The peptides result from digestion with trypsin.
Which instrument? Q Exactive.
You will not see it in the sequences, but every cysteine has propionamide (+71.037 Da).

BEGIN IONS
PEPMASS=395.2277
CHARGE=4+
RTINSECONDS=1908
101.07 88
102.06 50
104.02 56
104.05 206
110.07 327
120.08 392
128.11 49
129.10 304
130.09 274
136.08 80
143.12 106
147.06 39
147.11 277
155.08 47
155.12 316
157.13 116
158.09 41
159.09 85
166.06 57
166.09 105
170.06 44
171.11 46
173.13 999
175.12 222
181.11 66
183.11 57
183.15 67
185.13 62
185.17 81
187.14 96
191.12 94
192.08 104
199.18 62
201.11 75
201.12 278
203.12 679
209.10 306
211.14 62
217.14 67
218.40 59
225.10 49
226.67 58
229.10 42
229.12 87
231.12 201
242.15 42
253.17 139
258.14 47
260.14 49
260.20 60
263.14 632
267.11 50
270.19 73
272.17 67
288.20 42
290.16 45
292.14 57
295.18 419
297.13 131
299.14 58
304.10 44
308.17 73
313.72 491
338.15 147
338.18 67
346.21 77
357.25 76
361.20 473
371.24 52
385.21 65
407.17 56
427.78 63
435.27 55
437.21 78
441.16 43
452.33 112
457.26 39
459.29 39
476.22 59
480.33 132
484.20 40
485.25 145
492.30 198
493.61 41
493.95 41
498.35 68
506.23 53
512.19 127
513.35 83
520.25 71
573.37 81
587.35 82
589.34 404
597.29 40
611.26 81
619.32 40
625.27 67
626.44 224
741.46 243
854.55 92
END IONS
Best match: VAHECILDIRPLK
Probability: 0.99
Explained intensity: 28% | Bond coverage: 12 of 12 | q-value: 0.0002 | Measured neutral mass: 1576.882 Da
Peaks accounted for: 313.72 is y5++; 110.07 is immonium H; 129.10 is y1-H2O; 147.11 is y1; 130.09 is y1-NH3; 741.46 is y6; 626.44 is y5; 338.15 is int. AHE; 480.33 is int. IRPL; 297.13 is b5-H2O++; 512.19 is int. AHEC; 143.12 is a2; 854.55 is y7; 513.35 is y4; 611.26 is b5; 437.21 is b4; 357.25 is y3; 308.17 is b3; 427.78 is y7++; 260.20 is y2; 371.24 is y6++; 102.06 is immonium E; 171.11 is b2; 290.16 is b3-H2O; 441.16 is int. HEC; 493.61 is y12+++; 493.95 is y12+++ 13C